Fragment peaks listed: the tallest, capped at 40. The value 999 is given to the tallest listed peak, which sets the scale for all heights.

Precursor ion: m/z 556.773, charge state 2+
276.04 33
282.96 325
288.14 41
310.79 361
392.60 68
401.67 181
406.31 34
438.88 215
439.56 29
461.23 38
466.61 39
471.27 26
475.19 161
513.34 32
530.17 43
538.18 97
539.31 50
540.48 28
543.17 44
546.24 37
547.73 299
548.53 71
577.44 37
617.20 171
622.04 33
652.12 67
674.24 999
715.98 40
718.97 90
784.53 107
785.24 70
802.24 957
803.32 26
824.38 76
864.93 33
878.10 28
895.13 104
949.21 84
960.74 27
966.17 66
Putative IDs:
* YFQGGVNEAK, 99%
Modified residues: none
Chemical formula: C50H73N13O16
Matched intensity: 79%
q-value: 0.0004
Protein match: Inosine-5'-monophosphate dehydrogenase (guaB, A0A2T5IIF9)
Residues the ladder does not order: G5-V6, N7-E8
Fragment annotation: 674.24: y7+ | 802.24: y8+ | 310.79: b2+ | 282.96: a2+ | 547.73: precursor-H2O++ | 438.88: b3+ | 401.67: y8++ | 617.20: y6+ | 475.19: y9++ | 895.13: b8+ | 949.21: y9+ | 785.24: y8-NH3+ | 652.12: b6+ | 966.17: b9+ | 543.17: y5-NH3+ | 878.10: b8-NH3+ | 803.32: y8+ isotope

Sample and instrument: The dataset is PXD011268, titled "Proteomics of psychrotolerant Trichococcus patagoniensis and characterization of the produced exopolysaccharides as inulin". Derived from Trichococcus patagoniensis. Sample conditions: strain: DSM 18806T; material: cells; treatment: growth at 30 °C; extract: French press lysate, in-gel tryptic digest; fraction: gel slice b. The proteins were cleaved with trypsin. Spectra from LTQ Orbitrap, fragmentation method CID. Fragment tolerance: 0.5 m/z.